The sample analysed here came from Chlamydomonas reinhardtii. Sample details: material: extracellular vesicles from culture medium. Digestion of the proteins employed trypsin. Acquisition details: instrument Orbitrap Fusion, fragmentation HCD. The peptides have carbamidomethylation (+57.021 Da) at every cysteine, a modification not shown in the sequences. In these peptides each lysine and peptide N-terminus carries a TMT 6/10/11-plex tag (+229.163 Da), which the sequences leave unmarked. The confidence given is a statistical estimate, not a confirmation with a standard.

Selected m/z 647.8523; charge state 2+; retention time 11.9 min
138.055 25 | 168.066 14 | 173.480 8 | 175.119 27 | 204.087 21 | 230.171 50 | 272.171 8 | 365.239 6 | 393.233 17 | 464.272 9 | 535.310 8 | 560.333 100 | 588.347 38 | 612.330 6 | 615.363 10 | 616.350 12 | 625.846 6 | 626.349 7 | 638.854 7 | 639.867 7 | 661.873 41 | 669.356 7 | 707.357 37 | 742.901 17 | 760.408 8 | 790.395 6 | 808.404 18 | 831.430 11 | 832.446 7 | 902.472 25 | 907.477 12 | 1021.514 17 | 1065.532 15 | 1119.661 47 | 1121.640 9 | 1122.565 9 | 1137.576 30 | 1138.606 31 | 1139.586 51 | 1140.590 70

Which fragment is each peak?
- y1+, 175.119
- y5+, 588.347
- y8+, 831.430
- y9+, 902.472
- b1+, 393.233
- b2+, 464.272
- b3+, 535.310
- b5+, 707.357
- b6+, 808.404
- b7+, 907.477
- b8+, 1021.514
- b6-H2O+, 790.395
- a1+, 365.239
- precursor-H2O++, 638.854
- tag ion, 230.171

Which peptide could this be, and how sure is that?
1) YAAGDTVNVR, probability 99%